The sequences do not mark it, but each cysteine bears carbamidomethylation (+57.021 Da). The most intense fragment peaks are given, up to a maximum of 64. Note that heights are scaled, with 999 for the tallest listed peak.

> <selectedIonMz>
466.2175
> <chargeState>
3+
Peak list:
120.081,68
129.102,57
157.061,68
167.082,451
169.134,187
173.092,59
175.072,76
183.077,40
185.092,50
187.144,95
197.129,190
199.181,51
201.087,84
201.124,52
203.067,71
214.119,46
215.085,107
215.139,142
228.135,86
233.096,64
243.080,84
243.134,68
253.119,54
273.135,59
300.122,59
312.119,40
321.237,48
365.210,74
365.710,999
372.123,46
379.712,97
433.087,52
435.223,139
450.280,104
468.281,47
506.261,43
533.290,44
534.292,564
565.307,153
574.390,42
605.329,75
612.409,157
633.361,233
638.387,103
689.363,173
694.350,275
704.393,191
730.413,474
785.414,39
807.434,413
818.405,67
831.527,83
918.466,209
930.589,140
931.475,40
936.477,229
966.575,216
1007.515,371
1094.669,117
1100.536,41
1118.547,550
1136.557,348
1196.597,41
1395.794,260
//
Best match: EMEAELEDER[Label:13C(6)15N(4)]K[Label:13C(6)15N(2)]
Est. probability: 99%
Elemental formula: C43[13C]12H91N9[15N]6O24S
Intensity explained: 30%
Bonds covered: 8 of 10
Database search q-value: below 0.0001
Protein match: Myosin-9 (MYH9, P35579)
Protein positions: 1593-1603
Protein's organism: Homo sapiens
Residues whose order the peaks leave open: E1-M2, R10-K11
Peak annotations: 233.096 a2, 243.080 b2-H2O, 321.237 y2, 372.123 b3-H2O, 450.280 y3, 565.307 y4, 694.350 y5, 807.434 y6, 918.466 y7-H2O, 936.477 y7, 1007.515 y8, 1118.547 y9-H2O, 1136.557 y9

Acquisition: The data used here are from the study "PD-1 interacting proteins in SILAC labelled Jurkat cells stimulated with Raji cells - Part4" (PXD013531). Species: Homo sapiens. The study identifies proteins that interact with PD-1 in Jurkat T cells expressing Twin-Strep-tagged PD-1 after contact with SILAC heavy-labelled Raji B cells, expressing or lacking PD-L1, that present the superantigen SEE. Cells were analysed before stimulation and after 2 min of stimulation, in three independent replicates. Protease: trypsin. The spectra were recorded on Orbitrap Fusion Lumos. Fragments with a clear isotope pattern were recalculated as singly charged ions.